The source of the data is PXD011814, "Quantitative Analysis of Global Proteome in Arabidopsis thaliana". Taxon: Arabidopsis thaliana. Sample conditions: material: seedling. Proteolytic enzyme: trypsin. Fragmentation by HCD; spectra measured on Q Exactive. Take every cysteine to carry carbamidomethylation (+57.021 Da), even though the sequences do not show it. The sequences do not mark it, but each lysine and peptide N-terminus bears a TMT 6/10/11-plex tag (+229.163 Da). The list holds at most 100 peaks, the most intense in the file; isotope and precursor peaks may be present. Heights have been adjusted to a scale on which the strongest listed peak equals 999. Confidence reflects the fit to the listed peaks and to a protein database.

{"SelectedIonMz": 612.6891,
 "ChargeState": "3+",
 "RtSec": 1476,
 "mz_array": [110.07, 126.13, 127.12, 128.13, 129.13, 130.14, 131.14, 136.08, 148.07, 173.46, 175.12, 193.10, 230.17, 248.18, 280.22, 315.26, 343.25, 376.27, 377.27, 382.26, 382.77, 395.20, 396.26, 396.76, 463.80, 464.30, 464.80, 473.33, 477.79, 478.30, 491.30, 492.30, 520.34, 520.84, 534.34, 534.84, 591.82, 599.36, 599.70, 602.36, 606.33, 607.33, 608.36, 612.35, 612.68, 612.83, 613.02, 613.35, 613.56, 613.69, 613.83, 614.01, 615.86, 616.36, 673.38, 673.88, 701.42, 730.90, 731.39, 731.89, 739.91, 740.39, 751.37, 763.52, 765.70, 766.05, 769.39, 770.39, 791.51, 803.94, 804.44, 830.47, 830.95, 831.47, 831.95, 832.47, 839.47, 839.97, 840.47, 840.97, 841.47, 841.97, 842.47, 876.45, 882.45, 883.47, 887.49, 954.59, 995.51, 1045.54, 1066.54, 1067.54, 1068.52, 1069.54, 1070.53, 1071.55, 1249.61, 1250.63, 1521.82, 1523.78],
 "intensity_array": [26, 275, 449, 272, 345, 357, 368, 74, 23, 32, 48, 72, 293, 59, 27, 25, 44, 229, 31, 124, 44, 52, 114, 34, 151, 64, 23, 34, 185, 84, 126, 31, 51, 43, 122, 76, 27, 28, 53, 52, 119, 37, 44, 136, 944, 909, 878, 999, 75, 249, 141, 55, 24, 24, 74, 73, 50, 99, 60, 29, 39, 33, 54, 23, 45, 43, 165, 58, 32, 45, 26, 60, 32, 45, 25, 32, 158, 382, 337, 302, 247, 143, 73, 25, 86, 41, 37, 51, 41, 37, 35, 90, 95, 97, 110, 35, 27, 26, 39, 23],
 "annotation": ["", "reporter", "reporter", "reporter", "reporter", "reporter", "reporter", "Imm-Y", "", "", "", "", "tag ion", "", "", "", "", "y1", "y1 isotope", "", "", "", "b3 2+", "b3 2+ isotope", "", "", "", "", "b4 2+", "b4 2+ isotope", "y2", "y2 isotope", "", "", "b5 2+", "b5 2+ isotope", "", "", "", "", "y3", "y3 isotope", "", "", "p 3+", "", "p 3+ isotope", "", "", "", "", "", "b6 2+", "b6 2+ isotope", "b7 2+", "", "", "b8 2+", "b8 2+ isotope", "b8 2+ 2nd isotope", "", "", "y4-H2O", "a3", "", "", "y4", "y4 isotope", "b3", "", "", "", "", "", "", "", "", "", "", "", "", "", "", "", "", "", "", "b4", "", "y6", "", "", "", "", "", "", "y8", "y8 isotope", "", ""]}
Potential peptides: {"KGFYLYDDK": "almost certain, 99%"}
Modified residues: only the fixed ones; Chemical formula: C79[13C]12H137N14[15N]3O22; Share of listed intensity explained: 48%; Bonds covered: 7 of 8; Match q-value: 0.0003; Neutral mass: 1835.045 Da